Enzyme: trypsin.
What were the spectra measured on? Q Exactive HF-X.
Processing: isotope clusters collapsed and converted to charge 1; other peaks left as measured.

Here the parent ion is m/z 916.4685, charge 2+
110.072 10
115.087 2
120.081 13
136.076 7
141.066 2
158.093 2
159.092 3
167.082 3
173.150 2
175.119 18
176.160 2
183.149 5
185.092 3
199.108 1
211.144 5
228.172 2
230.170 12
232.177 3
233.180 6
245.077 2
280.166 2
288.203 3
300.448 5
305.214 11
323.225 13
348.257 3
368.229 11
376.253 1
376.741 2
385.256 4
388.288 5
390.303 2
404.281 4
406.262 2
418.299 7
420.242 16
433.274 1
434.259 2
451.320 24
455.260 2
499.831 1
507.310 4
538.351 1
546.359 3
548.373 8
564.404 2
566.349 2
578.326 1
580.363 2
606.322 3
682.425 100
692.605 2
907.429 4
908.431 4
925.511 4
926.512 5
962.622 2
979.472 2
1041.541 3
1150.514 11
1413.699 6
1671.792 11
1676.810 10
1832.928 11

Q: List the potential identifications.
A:
1. (+304.21)-DWWDAGDPSLPIR	0.99

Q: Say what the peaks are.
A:
175.119: y1
288.203: y2
385.256: y3
682.425: y6
925.511: y9
420.242: b1
606.322: b2
907.429: b4
1150.514: b7
158.093: y1-NH3
368.229: y3-NH3
578.326: a2
167.082: PS-H2O internal
183.149: LP-CO internal
185.092: PS internal
211.144: LP internal
159.092: immonium W
305.214: whole tag
908.431: b4 isotope
926.512: y9 isotope

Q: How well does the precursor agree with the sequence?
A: Using the theoretical m/z of 916.4685, one obtains an error of 0.0 ppm.

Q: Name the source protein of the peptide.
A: Polypeptide N-acetylgalactosaminyltransferase 17 (GALNT17, Q6IS24), residues 309 to 321.